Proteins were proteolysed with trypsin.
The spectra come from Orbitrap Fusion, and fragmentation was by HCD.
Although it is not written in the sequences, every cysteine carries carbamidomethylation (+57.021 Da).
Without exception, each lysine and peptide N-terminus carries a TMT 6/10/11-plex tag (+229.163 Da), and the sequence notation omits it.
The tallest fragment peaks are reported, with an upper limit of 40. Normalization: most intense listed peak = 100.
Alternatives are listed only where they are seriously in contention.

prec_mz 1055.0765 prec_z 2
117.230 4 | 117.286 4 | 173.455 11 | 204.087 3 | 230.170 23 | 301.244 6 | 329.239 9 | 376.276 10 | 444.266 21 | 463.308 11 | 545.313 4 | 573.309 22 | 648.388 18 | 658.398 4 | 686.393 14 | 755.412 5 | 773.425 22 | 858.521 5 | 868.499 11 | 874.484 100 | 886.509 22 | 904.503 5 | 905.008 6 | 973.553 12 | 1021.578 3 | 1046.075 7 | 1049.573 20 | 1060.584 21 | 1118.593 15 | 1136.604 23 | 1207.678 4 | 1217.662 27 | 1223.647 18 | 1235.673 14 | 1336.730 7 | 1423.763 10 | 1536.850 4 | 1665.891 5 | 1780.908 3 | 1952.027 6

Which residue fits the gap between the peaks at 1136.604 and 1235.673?
Measured gap 99.069 versus residue mass 99.068: a match to valine (V).

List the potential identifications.
VDELSLYSVPEGQSK
Estimated confidence: 0.99

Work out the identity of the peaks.
m/z 230.170: cleaved tag
m/z 301.244: a1+
m/z 329.239: b1+
m/z 376.276: y1+
m/z 444.266: b2+
m/z 463.308: y2+
m/z 545.313: a3+
m/z 573.309: b3+
m/z 648.388: y4+
m/z 658.398: a4+
m/z 686.393: b4+
m/z 755.412: b5-H2O+
m/z 773.425: b5+
m/z 868.499: b6-H2O+
m/z 874.484: y6+
m/z 886.509: b6+
m/z 973.553: y7+
m/z 1021.578: a7+
m/z 1046.075: prec-H2O++
m/z 1049.573: b7+
m/z 1060.584: y8+
m/z 1118.593: b8-H2O+
m/z 1136.604: b8+
m/z 1207.678: a9+
m/z 1217.662: b9-H2O+
m/z 1223.647: y9+
m/z 1235.673: b9+
m/z 1336.730: y10+
m/z 1423.763: y11+
m/z 1536.850: y12+
m/z 1665.891: y13+
m/z 1780.908: y14+

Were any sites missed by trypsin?
None were missed.

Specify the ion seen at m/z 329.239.
m/z: 329.239 | Ion: b1+ | Description: the first residue (V), charge 1+

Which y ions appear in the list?
y1, y2, y4, y6, y7, y8, y9, y10, y11, y12, y13 and y14.

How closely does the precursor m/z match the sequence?
The theoretical value, m/z 1055.0776, yields a relative error of -1.1 ppm.